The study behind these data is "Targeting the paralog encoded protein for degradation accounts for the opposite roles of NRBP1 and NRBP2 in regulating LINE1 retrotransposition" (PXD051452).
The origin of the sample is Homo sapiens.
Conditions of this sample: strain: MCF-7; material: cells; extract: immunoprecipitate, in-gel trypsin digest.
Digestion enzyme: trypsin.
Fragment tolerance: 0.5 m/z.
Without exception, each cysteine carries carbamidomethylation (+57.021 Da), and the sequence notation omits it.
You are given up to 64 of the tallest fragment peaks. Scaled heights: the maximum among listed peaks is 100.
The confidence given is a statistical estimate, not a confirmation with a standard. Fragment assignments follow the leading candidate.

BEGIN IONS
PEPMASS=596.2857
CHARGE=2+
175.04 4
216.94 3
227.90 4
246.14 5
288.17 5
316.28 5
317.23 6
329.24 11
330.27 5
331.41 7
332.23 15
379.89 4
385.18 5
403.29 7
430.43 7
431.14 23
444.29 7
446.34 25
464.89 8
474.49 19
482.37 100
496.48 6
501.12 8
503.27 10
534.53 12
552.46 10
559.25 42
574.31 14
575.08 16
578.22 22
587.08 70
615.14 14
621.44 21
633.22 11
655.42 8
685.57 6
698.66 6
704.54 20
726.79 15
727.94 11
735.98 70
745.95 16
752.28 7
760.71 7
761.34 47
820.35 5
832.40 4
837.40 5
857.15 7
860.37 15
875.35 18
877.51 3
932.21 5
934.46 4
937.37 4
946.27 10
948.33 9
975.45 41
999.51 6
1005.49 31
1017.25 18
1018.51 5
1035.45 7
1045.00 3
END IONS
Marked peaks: {"175.04": "y1 +R", "246.14": "y2 +A", "317.23": "y3 +A", "446.34": "y4 +E", "559.25": "y5 +L", "761.34": "y6 +W[+15.9949]", "860.37": "y7 +V", "975.45": "y8 +D", "216.94": "b2 +SE", "332.23": "b3 +D", "431.14": "b4 +V", "633.22": "b5 +W[+15.9949]", "875.35": "b7 +LE", "946.27": "b8 +A", "615.14": "b5-H2O", "999.51": "b9-H2O", "403.29": "a4", "587.08": "precursor-H2O^2+"}
Putative peptide: SEDVW[+15.9949]LEAAR
Assignment confidence: 75%